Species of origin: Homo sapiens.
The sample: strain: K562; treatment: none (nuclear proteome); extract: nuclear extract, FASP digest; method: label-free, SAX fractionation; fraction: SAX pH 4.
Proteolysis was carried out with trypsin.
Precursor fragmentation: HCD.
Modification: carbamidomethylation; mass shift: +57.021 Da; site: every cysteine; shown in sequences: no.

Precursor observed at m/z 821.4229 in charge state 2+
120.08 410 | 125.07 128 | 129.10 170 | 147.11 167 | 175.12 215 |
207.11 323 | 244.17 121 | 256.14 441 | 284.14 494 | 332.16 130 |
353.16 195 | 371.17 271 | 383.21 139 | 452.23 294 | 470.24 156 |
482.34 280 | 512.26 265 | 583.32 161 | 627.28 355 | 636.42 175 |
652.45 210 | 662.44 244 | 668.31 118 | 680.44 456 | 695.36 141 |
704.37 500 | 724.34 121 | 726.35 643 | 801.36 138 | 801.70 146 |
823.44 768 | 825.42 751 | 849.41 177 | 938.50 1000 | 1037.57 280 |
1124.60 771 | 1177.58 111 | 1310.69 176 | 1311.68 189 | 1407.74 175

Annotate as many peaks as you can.
175.12 y1 +R
383.21 y3 +AH
512.26 y4 +E
627.28 y5 +D
726.35 y6 +V
825.42 y7 +V
938.50 y8 +L
1037.57 y9 +V
1124.60 y10 +S
1310.69 y11 +W
1407.74 y12 +P
704.37 y12++
332.16 b3 +SFP
695.36 y12-H2O++
207.11 a2
256.14 internal-PW-CO
284.14 internal-PW
371.17 internal-PWS
470.24 internal-PWSV
583.32 internal-PWSVL
120.08 immonium F
1311.68 y11 iso1

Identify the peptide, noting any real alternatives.
1. SFPWSVLVVDEAHR [very high, 99%]

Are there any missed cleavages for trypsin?
Zero missed sites.

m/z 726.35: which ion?
Peak at m/z 726.35, assigned y6: the last 6 residues (VDEAHR), charge 1+.

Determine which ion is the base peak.
The ion at m/z 938.50 is y8, corresponding to the last 8 residues (LVVDEAHR), charge 1+.

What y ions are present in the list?
y1, y3, y4, y5, y6, y7, y8, y9, y10, y11 and y12.